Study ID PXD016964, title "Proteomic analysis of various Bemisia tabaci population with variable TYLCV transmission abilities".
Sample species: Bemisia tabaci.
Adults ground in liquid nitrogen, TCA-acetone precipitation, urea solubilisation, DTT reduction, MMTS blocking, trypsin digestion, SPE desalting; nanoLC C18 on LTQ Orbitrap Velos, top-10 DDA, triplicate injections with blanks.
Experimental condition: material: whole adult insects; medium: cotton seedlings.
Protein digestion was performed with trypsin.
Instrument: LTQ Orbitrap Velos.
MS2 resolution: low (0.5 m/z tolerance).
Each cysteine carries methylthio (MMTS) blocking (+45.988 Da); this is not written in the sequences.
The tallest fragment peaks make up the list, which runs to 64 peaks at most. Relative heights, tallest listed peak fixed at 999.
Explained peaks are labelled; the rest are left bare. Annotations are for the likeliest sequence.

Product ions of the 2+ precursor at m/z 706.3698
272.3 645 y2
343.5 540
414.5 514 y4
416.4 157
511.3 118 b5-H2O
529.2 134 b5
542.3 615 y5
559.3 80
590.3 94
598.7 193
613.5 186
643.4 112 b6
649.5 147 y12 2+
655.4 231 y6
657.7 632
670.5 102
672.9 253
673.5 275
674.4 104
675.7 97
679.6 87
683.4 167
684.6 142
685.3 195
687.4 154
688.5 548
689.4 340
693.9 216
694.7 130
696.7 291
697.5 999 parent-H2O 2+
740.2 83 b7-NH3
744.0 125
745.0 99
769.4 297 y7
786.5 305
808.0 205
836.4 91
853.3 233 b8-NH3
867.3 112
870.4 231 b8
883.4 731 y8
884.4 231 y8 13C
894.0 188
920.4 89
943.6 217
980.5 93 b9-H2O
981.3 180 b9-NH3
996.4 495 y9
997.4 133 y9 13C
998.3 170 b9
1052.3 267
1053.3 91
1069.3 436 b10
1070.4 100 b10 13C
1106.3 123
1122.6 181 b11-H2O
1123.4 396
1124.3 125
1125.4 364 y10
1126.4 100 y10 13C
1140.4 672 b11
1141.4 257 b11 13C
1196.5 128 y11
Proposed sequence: NTAELNNLQAAPR, probability 99%
Formula: C58H98N20O21 | Share of listed intensity explained: 54% | Backbone bonds with an ion: 11 of 12 | Residues whose order the peaks leave open: P12-R13